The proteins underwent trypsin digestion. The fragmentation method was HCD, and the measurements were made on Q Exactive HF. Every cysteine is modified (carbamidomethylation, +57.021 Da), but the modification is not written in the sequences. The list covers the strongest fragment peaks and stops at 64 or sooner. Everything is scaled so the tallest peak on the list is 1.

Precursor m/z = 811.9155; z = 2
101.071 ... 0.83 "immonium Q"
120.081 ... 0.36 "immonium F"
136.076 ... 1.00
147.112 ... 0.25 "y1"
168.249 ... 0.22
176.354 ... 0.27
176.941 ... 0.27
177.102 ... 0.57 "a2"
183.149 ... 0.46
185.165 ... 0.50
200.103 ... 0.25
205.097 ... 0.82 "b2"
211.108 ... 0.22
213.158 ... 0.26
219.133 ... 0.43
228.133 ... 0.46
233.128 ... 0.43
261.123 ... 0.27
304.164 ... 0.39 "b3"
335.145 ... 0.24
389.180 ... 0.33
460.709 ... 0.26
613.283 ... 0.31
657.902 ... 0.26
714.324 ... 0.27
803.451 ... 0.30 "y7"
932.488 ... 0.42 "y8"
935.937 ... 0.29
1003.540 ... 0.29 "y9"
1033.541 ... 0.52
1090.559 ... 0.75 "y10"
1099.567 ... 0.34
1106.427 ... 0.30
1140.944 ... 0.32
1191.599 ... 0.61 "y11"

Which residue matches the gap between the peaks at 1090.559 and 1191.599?
The separation is 101.040, consistent with threonine (T) at residue mass 101.048.

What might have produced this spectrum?
GFVQTSAELDDTVIK (very strong, 99%)